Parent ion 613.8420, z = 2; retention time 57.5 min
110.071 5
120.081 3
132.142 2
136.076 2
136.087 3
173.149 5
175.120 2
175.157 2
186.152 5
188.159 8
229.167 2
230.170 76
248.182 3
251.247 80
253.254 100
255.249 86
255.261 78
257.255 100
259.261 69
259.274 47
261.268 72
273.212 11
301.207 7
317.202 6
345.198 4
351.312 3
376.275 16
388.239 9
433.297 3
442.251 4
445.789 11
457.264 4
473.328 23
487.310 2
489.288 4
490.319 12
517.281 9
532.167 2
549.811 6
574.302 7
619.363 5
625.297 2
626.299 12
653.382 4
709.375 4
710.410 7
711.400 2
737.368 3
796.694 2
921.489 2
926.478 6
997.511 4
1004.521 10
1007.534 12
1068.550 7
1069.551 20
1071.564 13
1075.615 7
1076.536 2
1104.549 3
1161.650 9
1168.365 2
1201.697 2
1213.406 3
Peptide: (+229.16)-ASEGYGGK(+229.16)
Confidence: strong
Modified residues: a TMT 6/10/11-plex tag on the N-terminus and a TMT 6/10/11-plex tag on K8
Mass error: -1.1 ppm
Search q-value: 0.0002
Source protein: Cortactin (MGAL_10B060792, A0A8B6BP95)
Taxon: Mytilus galloprovincialis
Measured neutral mass: 1225.669 Da
Order not shown by the fragments: none
Identified fragments: 136.08: imm. Y, 230.17: cleaved tag, 273.21: a1, 301.21: b1, 376.28: y1, 388.24: b2, 433.30: y2, 489.29: a3, 490.32: y3, 517.28: b3, 574.30: b4, 653.38: y4, 709.38: a5, 710.41: y5, 737.37: b5, 926.48: y7

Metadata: The material is from Mytilus galloprovincialis. Sample conditions: material: oocytes; multiplexed conditions: seawater control, DMSO 1.5 M, ethylene glycol 1.5 M, each cryoprotectant with flash freezing or monitored slow freezing; fraction: 3. Digested with trypsin. What were the spectra measured on? LTQ Orbitrap Elite.